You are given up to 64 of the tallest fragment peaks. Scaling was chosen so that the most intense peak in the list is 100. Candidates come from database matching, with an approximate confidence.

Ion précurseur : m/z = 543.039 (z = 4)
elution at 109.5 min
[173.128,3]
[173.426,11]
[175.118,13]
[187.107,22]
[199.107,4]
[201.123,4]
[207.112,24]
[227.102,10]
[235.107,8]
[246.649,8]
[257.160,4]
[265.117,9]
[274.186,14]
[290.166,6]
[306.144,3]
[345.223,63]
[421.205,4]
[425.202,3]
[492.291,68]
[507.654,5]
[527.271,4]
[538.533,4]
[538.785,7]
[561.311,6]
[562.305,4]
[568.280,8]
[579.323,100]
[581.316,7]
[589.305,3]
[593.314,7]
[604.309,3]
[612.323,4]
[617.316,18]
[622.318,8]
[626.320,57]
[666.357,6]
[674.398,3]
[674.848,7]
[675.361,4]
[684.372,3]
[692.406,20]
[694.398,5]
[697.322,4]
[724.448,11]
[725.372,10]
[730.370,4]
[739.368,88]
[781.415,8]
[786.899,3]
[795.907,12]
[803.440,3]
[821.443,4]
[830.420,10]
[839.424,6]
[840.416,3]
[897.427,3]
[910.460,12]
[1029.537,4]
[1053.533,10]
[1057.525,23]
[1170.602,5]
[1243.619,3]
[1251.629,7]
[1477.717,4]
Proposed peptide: AYK[Carboxymethyl]FESLRPTPELSFAVR
Confidence in the match: favoured
Assignments: 173.13 int. SL-CO, 175.12 y1, 199.11 int. PT, 201.12 int. SL, 207.11 a2, 227.10 int. PE, 235.11 b2, 246.65 y4++, 257.16 y2-NH3, 274.19 y2, 290.17 y5++, 306.14 int. SFA, 345.22 y3, 421.21 b3, 425.20 int. PTPE, 492.29 y4, 527.27 b8++, 538.53 prec-H2O++++, 538.79 prec-NH3++++, 561.31 y5-H2O, 568.28 b4, 579.32 y5, 617.32 b10-H2O++, 626.32 b10++, 674.40 y6-H2O, 674.85 b11++, 692.41 y6, 697.32 b5, 739.37 b12++, 786.90 b13-H2O++, 795.91 b13++, 803.44 y7-H2O, 821.44 y7, 830.42 b14-H2O++, 839.42 b14++, 897.43 b7, 1053.53 b8, 1251.63 b10, 1477.72 b12

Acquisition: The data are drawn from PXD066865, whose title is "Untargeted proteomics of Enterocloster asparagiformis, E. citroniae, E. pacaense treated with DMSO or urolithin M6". Recorded for this sample: material: cell lysate; treatment: vehicle (DMSO); time: 4 h. The protease here was trypsin. Measurements were performed with Orbitrap Fusion as the instrument.